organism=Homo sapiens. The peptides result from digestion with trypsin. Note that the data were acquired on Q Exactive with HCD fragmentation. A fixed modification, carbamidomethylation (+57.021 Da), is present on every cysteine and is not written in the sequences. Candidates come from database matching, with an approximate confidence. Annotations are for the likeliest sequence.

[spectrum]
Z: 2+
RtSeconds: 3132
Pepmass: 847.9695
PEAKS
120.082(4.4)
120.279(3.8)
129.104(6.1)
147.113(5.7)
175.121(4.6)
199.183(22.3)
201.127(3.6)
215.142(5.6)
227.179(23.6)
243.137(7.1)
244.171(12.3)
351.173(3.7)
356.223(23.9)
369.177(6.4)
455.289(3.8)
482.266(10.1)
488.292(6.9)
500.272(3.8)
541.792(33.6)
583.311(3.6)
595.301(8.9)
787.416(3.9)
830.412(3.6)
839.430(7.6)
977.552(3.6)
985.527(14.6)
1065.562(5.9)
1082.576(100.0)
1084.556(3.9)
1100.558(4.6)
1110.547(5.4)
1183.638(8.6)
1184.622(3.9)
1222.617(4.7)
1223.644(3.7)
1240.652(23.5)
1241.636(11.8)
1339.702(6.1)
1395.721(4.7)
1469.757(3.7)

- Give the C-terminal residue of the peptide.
  That is lysine (K).

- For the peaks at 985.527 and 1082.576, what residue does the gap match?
  The gap amounts to 97.049; the matching residue is proline (P) at residue mass 97.053.

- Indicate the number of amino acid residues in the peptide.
  The peptide has 16 residues.

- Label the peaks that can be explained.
  y1 +K 147.11, y2 +P 244.17, y4 +PF 488.29, y7 +GNQ 787.42, y9 +PT 985.53, y10 +P 1082.58, y10++ 541.79, y11 +T 1183.64, y12 +G 1240.65, y13 +V 1339.70, b2 +II 227.18, b3 +E 356.22, b4 +V 455.29, y1-H2O 129.10, y10-NH3 1065.56, y11-H2O++ 583.31, y12-H2O 1222.62, y12-NH3 1223.64, a2 199.18, IE-CO internal 215.14, IE internal 243.14, imm. F 120.08

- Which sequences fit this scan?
  IIEVGTPPTGNQPFPK (0.99)